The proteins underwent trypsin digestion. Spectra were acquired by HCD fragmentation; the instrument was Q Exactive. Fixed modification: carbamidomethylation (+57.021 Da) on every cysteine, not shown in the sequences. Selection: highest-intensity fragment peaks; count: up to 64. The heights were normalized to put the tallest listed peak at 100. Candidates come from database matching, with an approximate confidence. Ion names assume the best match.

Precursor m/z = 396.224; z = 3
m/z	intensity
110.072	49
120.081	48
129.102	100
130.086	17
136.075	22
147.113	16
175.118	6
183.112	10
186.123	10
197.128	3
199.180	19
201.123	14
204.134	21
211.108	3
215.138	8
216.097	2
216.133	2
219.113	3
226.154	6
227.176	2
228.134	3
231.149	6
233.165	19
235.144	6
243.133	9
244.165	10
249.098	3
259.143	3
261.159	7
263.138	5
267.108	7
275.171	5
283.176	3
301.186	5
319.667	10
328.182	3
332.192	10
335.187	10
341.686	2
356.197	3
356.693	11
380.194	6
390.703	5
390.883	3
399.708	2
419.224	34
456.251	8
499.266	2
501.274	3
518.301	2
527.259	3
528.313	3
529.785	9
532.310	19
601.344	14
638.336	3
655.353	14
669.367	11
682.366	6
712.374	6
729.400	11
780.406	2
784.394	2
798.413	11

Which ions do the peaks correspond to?
y1: 147.11
y2: 204.13
y3: 275.17
y4: 332.19
y5: 419.22
y6: 532.31
y7: 669.37
y7 2+: 335.19
y8: 798.41
y8 2+: 399.71
y9 2+: 456.25
y10 2+: 529.79
b4: 518.30
b5: 655.35
b5 2+: 328.18
y1-H2O: 129.10
y1-NH3: 130.09
y8-H2O: 780.41
y8-H2O 2+: 390.70
b2-NH3: 259.14
b3-H2O 2+: 186.12
b4-NH3: 501.27
b5-NH3 2+: 319.67
int(LS-H2O): 183.11
int(LS): 201.12
int(LE-CO): 215.14
int(SGA): 216.10
int(FL-CO): 233.17
int(LE): 243.13
int(EH-H2O): 249.10
int(FL): 261.16
int(EH): 267.11
int(LEH): 380.19
int(FLEH): 527.26
Imm-H: 110.07
Imm-F: 120.08

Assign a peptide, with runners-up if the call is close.
KFLEHLSGAGK
Chance of being right: 0.99
Other contenders: -

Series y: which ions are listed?
y1, y2, y3, y4, y5, y6, y7, y8, y9 and y10.

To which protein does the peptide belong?
ATP-dependent 6-phosphofructokinase, platelet type (PFKP, Q01813), residues 15 to 25.